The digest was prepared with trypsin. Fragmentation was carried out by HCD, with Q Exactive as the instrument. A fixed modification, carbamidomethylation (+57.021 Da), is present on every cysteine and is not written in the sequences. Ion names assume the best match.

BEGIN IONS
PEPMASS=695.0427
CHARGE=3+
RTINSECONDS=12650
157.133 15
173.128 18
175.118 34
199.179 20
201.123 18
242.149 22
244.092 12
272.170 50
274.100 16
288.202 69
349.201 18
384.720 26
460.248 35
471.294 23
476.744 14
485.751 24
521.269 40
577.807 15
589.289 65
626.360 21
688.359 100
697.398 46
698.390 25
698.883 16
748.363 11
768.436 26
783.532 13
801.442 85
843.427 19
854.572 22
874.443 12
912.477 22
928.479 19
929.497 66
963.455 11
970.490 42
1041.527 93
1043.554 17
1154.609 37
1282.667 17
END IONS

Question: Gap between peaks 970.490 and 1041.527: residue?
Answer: The interval measures 71.037 and matches alanine (A), residue mass 71.037.

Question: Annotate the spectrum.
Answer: 175.118 = y1 | 242.149 = LQ internal | 274.100 = ASD internal | 288.202 = y2 | 349.201 = b6^2+ | 384.720 = b7^2+ | 460.248 = y4 | 476.744 = b9-H2O^2+ | 485.751 = b9^2+ | 521.269 = b10^2+ | 577.807 = b11^2+ | 589.289 = y5 | 626.360 = b5 | 688.359 = y6 | 697.398 = b6 | 768.436 = b7 | 801.442 = y7 | 912.477 = y8-NH3 | 929.497 = y8 | 970.490 = b9 | 1041.527 = b10 | 1154.609 = b11 | 1282.667 = b12

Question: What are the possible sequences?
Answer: RVQELAASDALQLVEGDLR
Chance of being right: 99%
Also possible: n/a

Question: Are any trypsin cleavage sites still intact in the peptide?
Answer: 1 skipped, after R1.